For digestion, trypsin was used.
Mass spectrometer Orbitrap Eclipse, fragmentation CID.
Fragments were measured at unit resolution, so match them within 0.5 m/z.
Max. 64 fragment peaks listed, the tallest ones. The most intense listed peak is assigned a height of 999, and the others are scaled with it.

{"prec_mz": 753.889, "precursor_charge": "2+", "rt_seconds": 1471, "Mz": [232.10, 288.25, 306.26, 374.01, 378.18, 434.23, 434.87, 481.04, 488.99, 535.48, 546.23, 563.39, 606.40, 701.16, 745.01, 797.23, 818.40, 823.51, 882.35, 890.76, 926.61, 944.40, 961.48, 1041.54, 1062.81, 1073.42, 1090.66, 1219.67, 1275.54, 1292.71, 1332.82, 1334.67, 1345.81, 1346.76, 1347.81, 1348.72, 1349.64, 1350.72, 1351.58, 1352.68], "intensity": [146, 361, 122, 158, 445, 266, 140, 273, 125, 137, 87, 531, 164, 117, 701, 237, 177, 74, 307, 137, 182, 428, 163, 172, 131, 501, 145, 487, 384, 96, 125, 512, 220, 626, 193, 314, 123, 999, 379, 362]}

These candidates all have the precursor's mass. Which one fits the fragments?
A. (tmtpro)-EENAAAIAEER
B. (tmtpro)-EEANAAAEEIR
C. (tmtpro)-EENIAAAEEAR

The answer is B, (tmtpro)-EEANAAAEEIR. The counts of b and y ions that match are 6 for A, 11 for B and 6 for C.

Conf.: confident
Fragment assignments:
y2	288.25
y4	546.23
y9	944.40
y10	1073.42
b1	434.23
b2	563.39
b7	961.48
b8	1090.66
b9	1219.67
b10	1332.82
a2	535.48
a3	606.40
prec-18^2+	745.01